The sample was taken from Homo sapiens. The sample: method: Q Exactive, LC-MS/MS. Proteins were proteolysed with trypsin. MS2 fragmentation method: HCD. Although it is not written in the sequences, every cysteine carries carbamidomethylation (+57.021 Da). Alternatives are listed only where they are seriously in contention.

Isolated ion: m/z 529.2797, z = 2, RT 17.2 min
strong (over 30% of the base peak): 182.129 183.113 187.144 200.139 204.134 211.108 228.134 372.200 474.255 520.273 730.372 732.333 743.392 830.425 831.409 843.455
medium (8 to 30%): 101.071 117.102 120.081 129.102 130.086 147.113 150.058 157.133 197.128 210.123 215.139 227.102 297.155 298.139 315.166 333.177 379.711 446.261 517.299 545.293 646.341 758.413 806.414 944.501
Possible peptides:
* QVSPEALEGK 0.99
Modifications: none
Formula: C45H76N12O17
Mass error: -0.3 ppm
Explained intensity: 55%
Cleavages seen: 8 of 9
Source protein: DNA excision repair protein ERCC-5 (ERCC5, P28715)
Protein's organism: Homo sapiens
Order taken from the database: Q1-V2
Identified fragments:
* 147.113 = y1
* 204.134 = y2
* 333.177 = y3
* 446.261 = y4
* 517.299 = y5
* 646.341 = y6
* 743.392 = y7
* 372.200 = y7^2
* 830.425 = y8
* 228.134 = b2
* 315.166 = b3
* 129.102 = y1-H2O
* 130.086 = y1-NH3
* 210.123 = b2-H2O
* 211.108 = b2-NH3
* 297.155 = b3-H2O
* 298.139 = b3-NH3
* 101.071 = a1
* 200.139 = a2
* 520.273 = parent-H2O^2
* 227.102 = PE internal